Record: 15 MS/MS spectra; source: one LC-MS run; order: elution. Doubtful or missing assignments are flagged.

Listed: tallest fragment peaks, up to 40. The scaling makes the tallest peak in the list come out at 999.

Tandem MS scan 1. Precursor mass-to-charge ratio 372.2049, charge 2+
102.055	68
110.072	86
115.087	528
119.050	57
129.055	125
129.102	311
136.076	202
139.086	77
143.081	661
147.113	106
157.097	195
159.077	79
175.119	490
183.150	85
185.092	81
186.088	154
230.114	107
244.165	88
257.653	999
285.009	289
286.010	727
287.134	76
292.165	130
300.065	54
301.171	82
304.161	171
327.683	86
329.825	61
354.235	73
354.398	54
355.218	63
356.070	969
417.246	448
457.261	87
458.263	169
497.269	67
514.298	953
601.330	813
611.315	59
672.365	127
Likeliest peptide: AASPIER (firm, 99%)
Elemental formula: C31H54N10O11
Calculated monoisotopic mass: 742.3974 Da
Mass error: -2.8 ppm
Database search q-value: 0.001
Fragment annotation:
- 102.06: imm. E
- 115.09: a2
- 143.08: b2
- 157.10: SP-CO internal
- 159.08: AS internal
- 175.12: y1
- 185.09: SP internal
- 230.11: b3
- 257.65: y4^2
- 287.13: y2-NH3
- 292.17: y5-H2O^2
- 301.17: y5^2
- 304.16: y2
- 327.68: y6-H2O^2
- 417.25: y3
- 497.27: y4-NH3
- 514.30: y4
- 601.33: y5
- 672.37: y6

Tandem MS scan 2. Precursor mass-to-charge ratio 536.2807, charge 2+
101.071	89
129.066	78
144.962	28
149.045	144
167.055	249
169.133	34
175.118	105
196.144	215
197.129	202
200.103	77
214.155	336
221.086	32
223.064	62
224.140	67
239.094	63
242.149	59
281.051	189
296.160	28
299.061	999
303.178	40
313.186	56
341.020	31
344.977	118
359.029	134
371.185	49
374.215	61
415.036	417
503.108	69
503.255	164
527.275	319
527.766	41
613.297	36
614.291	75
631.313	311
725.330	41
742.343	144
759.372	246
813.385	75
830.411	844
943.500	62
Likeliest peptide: none found

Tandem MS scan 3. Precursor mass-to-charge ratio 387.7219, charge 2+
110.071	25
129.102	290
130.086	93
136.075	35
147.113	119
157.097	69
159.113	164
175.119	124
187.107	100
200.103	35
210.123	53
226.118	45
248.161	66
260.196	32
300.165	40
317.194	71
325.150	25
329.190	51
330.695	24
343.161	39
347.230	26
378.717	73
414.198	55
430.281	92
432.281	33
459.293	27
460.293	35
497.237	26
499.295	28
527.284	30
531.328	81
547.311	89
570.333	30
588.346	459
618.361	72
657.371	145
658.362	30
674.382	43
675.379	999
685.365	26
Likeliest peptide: [Formyl]-AKDALTK (good, 85%)
Elemental formula: C33H59N9O12
Calculated monoisotopic mass: 773.4283 Da
Mass error: +1.2 ppm
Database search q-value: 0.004
Fragment annotation:
- 129.10: y1-H2O
- 130.09: y1-NH3
- 147.11: y1
- 210.12: b2-H2O
- 248.16: y2
- 325.15: b3-H2O
- 343.16: b3
- 378.72: parent-H2O^2
- 414.20: b4
- 432.28: y4
- 527.28: b5
- 547.31: y5

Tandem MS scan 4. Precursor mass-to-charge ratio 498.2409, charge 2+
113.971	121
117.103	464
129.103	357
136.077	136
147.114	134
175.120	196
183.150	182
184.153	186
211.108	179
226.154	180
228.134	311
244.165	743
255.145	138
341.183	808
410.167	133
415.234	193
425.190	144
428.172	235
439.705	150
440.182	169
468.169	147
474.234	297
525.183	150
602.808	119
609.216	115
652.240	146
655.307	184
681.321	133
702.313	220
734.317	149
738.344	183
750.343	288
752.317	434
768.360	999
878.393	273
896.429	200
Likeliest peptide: VQSELGNPK + an aluminium ion in place of three protons (+23.958 Da) (site open) (good, 90%)
Taxon: Saccharomyces cerevisiae
Fragment annotation:
- 129.10: y1-H2O
- 147.11: y1
- 211.11: b2-NH3
- 228.13: b2
- 244.17: y2
- 341.18: y3-NH3
- 415.23: y4
- 439.71: y8-H2O^2
- 468.17: b4
- 681.32: y6
- 734.32: b7-H2O
- 750.34: y7-H2O
- 752.32: b7
- 768.36: y7
- 878.39: y8-H2O

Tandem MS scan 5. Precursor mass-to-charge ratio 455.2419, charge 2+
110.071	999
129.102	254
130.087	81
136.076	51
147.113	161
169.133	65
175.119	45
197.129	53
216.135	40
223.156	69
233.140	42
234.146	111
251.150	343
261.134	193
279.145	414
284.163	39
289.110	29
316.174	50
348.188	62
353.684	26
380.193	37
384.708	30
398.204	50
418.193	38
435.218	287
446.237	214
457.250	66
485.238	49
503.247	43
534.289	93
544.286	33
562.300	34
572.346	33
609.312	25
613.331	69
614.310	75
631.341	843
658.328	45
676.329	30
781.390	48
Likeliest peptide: [Formyl]-LHPVSNSK (good, 85%)
Elemental formula: C39H64N12O13
Calculated monoisotopic mass: 908.4716 Da
Mass error: -2.6 ppm
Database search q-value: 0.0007
Taxon: Saccharomyces cerevisiae
Fragment annotation:
- 110.07: imm. H
- 129.10: y1-H2O
- 130.09: y1-NH3
- 147.11: y1
- 169.13: PV-CO internal
- 197.13: PV internal
- 216.14: y2-H2O
- 234.15: y2
- 251.15: a2
- 261.13: b2-H2O
- 279.15: b2
- 284.16: PVS internal
- 316.17: y6^2
- 348.19: y3
- 384.71: y7^2
- 398.20: PVSN internal
- 418.19: y4-NH3
- 435.22: y4
- 446.24: parent-H2O^2
- 485.24: PVSNS internal
- 534.29: y5
- 544.29: b5-H2O
- 562.30: b5
- 613.33: y6-H2O
- 614.31: y6-NH3
- 631.34: y6
- 658.33: b6-H2O

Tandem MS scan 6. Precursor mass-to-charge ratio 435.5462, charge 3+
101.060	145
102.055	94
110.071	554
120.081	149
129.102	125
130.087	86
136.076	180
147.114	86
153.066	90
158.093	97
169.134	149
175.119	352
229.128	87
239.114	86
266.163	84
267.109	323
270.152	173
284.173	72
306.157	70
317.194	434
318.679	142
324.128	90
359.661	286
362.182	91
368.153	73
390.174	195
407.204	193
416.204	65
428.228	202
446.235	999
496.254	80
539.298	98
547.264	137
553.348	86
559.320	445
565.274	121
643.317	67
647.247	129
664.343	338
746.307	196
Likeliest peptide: TEHKC[Trioxidation]VLEAAR (good, 90%)
Elemental formula: C52H89N17O20S
Calculated monoisotopic mass: 1303.6190 Da
Mass error: -1.7 ppm
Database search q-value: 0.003
Taxon: Saccharomyces cerevisiae
Fragment annotation:
- 102.06: imm. E
- 110.07: imm. H
- 158.09: y1-NH3
- 175.12: y1
- 229.13: y2-NH3
- 239.11: EH-CO internal
- 266.16: HK internal
- 267.11: EH internal
- 317.19: y3
- 324.13: b5^2
- 368.15: b3
- 428.23: y4-H2O
- 446.24: y4
- 496.25: b4
- 559.32: y5
- 647.25: b5
- 746.31: b6

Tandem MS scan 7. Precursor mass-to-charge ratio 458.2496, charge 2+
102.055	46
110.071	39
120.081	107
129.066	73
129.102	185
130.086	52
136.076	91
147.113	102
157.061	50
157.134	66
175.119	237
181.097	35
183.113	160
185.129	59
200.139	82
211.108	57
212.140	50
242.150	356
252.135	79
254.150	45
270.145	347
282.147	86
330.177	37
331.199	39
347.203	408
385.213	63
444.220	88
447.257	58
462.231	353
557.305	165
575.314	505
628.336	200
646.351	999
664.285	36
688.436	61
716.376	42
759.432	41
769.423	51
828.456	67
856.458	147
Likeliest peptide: SS[Dehydrated]LALDTAR (fair, 75%) / S[Dehydrated]SLALDTAR (speculative, 15%)
Taxon: Saccharomyces cerevisiae
Fragment annotation for the first candidate:
- 129.07: a2
- 157.06: b2
- 157.13: LA-CO internal
- 175.12: y1
- 183.11: S[Dehydrated]L internal
- 185.13: LA internal
- 242.15: a3
- 252.14: b3-H2O
- 254.15: S[Dehydrated]LA internal
- 270.15: b3
- 330.18: y3-NH3
- 347.20: y3
- 444.22: y4-H2O
- 462.23: y4
- 557.31: y5-H2O
- 575.31: y5
- 628.34: y6-H2O
- 646.35: y6
- 759.43: y7
- 828.46: y8

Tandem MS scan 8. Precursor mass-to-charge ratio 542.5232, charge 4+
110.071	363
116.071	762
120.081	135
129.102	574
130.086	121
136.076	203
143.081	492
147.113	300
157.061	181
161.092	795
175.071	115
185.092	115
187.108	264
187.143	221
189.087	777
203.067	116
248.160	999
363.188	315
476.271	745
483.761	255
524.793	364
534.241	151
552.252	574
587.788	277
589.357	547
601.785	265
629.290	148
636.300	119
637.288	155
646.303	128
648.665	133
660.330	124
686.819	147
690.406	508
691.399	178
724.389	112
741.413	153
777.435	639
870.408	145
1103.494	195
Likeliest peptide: STPSKDSNKN[Deamidated]GSSVSTILDTK (fair, 65%) / STPSKDSN[Deamidated]KNGSSVSTILDTK (speculative, 10%)
Fragment annotation for the first candidate:
- 116.07: y2-NH3^2
- 129.10: y1-H2O
- 130.09: y1-NH3
- 147.11: y1
- 157.06: SS-H2O internal
- 161.09: a2
- 175.07: SS internal
- 185.09: PS internal
- 187.11: SV internal
- 189.09: b2
- 203.07: DS internal
- 248.16: y2
- 363.19: y3
- 476.27: y4
- 589.36: y5
- 629.29: PSKDSN internal
- 637.29: b13-H2O^2
- 660.33: y19^3
- 686.82: b14-H2O^2
- 690.41: y6
- 777.44: y7

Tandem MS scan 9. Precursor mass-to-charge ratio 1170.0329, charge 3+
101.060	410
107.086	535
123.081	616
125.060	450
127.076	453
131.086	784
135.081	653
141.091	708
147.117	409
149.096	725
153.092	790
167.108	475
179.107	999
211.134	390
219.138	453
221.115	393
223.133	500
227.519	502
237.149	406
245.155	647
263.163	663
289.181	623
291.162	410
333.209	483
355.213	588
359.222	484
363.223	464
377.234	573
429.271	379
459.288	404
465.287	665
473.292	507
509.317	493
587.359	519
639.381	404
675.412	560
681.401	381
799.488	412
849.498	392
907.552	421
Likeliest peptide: not identified

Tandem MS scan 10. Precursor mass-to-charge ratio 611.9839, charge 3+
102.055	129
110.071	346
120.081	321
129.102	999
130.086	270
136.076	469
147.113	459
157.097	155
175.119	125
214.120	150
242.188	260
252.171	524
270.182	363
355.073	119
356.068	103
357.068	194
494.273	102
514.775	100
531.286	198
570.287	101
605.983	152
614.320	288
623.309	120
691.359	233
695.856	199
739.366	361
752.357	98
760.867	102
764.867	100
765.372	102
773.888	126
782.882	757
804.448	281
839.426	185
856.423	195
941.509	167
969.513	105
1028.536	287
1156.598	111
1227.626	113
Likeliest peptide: [Formyl]-KLSSYAQSHLENTSIK (tentative, 50%) / K[Formyl]LSSYAQSHLENTSIK (tentative, 40%)
Taxon: Saccharomyces cerevisiae
Fragment annotation for the first candidate:
- 102.06: imm. E
- 110.07: imm. H
- 129.10: a1
- 130.09: y1-NH3
- 136.08: imm. Y
- 147.11: y1
- 157.10: b1
- 242.19: a2
- 252.17: b2-H2O
- 270.18: b2
- 514.78: y9^2
- 570.29: y10-NH3^2
- 605.98: parent-H2O^3
- 614.32: y11^2
- 691.36: y6
- 695.86: y12^2
- 739.37: y13^2
- 773.89: y14-H2O^2
- 782.88: y14^2
- 804.45: y7
- 839.43: y15^2
- 941.51: y8
- 1028.54: y9
- 1156.60: y10
- 1227.63: y11

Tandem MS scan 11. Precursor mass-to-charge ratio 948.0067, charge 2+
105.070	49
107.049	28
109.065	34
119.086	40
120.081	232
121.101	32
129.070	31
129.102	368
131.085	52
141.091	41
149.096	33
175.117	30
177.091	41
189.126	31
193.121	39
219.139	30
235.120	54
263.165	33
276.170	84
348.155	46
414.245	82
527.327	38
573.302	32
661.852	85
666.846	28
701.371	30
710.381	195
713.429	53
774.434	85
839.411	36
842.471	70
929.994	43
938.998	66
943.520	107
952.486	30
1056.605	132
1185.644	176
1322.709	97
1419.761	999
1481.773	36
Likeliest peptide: [Formyl]-TAFKPHELTESVLPAAR (good, 85%)
Elemental formula: C85H135N23O26
Calculated monoisotopic mass: 1893.9949 Da
Mass error: +2.1 ppm
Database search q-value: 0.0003
Taxon: Saccharomyces cerevisiae
Fragment annotation:
- 120.08: imm. F
- 175.12: y1
- 235.12: PH internal
- 276.17: FK internal
- 348.16: b3
- 414.25: y4
- 527.33: y5
- 573.30: b5
- 661.85: y12^2
- 701.37: y13-H2O^2
- 710.38: y13^2
- 713.43: y7
- 774.43: y14^2
- 839.41: b7
- 842.47: y8
- 939.00: parent-H2O^2
- 943.52: y9
- 952.49: b8
- 1056.61: y10
- 1185.64: y11
- 1322.71: y12
- 1419.76: y13
- 1481.77: b13

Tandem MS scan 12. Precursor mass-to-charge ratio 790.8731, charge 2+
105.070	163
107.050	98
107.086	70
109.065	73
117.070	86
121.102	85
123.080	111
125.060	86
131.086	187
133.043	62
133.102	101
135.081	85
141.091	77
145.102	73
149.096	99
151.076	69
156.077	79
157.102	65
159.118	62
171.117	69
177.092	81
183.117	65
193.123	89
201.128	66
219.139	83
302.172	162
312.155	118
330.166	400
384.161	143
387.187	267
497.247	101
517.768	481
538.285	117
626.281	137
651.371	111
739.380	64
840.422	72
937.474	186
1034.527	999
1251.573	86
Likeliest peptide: [Formyl]-STLGC[Carbamidomethyl]PPTIEIGGGGH (good, 85%)
Elemental formula: C66H105N19O24S
Calculated monoisotopic mass: 1579.7301 Da
Mass error: +1.0 ppm
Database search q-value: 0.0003
Taxon: Saccharomyces cerevisiae
Fragment annotation:
- 133.04: imm. C(cam)
- 156.08: y1
- 302.17: a3
- 312.16: b3-H2O
- 330.17: b3
- 384.16: y5
- 387.19: b4
- 497.25: y6
- 517.77: y11^2
- 538.29: PPTIE internal
- 651.37: PPTIEI internal
- 739.38: y8
- 840.42: y9
- 937.47: y10
- 1034.53: y11
- 1251.57: y13

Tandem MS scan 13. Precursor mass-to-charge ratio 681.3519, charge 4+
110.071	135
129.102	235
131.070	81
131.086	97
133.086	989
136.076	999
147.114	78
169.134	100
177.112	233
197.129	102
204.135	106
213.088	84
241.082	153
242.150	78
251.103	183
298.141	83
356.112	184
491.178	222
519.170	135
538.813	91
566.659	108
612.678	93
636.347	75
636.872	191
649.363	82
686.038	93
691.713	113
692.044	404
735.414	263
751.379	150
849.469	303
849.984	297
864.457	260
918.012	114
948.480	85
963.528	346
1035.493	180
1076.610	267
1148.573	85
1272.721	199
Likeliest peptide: [Glu->pyro-Glu]-EEDYLQQHPEAKPVIVIDRFEGK (fair, 70%)
Fragment annotation:
- 110.07: imm. H
- 129.10: y1-H2O
- 136.08: imm. Y
- 147.11: y1
- 169.13: PV-CO internal
- 197.13: PV internal
- 204.14: y2
- 213.09: a2
- 241.08: b2
- 242.15: LQ internal
- 298.14: PEA internal
- 356.11: b3
- 491.18: a4
- 519.17: b4
- 538.81: y9^2
- 566.66: y15^3
- 636.35: y5
- 636.87: y11^2
- 735.41: y19^3
- 751.38: y6
- 864.46: y7
- 918.01: y16^2
- 963.53: y8
- 1076.61: y9
- 1272.72: y11

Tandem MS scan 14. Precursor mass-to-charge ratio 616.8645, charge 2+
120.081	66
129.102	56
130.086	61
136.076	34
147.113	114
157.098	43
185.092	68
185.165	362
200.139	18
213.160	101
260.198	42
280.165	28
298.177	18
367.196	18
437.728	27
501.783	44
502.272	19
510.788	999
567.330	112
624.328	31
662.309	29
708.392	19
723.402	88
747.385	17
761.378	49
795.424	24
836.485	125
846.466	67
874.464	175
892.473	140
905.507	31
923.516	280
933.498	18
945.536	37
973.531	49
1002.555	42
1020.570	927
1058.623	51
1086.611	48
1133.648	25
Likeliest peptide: VLPSIVNEVLK with a sodium ion in place of a proton (+21.982 Da); the site is not settled (good, 90%)
Taxon: Saccharomyces cerevisiae
Fragment annotation:
- 129.10: y1-H2O
- 130.09: y1-NH3
- 147.11: y1
- 157.10: PS-CO internal
- 185.09: PS internal
- 185.17: a2
- 213.16: b2
- 260.20: y2
- 280.17: LPS-H2O internal
- 298.18: LPS internal
- 501.78: y9-H2O^2
- 502.27: y9-NH3^2
- 510.79: y9^2
- 567.33: y10^2
- 624.33: y5
- 662.31: PSIVNE[Cation:Na] internal
- 723.40: y6
- 836.49: y7
- 846.47: a8
- 874.46: b8
- 905.51: y8-H2O
- 923.52: y8
- 945.54: a9
- 973.53: b9
- 1002.56: y9-H2O
- 1020.57: y9
- 1058.62: a10
- 1086.61: b10
- 1133.65: y10

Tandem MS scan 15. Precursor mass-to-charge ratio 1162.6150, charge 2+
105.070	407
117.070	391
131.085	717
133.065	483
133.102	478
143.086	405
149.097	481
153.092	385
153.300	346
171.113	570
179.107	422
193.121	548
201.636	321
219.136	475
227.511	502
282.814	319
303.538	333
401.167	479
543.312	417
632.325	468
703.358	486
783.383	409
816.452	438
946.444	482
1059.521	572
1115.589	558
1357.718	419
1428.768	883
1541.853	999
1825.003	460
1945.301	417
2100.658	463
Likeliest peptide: VAVDDPSVLAE[Methyl]VEAVLAGVEAEK (speculative, 35%)
Fragment annotation:
- 171.11: b2
- 401.17: AVDD internal
- 632.33: y6
- 703.36: y7
- 783.38: b8
- 816.45: y8
- 1115.59: y11
- 1357.72: y13
- 1428.77: y14
- 1541.85: y15
- 1825.00: y18

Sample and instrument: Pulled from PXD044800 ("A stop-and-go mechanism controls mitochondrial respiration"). The sample was taken from Saccharomyces cerevisiae. Mitochondria solubilised in digitonin for blue-native PAGE slices, or in Laemmli buffer for SDS-PAGE sections; in-gel tryptic digestion; nano-LC C18 reversed phase; Orbitrap Exploris 480, positive mode, data-dependent HCD MS/MS, label-free. Protease used: trypsin. Mass spectrometer: Orbitrap Exploris 480.